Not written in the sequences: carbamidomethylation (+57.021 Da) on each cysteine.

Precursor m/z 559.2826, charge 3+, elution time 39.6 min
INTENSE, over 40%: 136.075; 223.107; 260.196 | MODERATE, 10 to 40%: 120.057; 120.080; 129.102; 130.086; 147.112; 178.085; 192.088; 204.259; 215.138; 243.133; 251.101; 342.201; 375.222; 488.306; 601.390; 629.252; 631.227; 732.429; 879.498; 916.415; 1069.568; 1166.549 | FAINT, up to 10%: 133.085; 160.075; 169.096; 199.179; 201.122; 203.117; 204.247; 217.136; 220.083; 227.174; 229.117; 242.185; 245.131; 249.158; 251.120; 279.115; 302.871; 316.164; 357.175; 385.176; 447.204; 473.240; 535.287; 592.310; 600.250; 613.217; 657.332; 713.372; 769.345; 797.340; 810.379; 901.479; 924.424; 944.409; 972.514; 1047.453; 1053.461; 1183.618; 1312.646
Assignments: no ion series assigned
Call: not identified
Measured neutral mass: 1674.826 Da

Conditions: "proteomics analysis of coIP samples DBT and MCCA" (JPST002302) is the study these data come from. This sample is of Mus musculus origin. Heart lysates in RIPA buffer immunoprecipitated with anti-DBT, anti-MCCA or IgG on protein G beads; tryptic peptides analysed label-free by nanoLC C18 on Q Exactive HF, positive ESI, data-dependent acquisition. Conditions of this sample: genotype: wild type; treatment: anti-DBT antibody pull-down. Proteins were cut into peptides with trypsin. Ion dissociation was performed by HCD.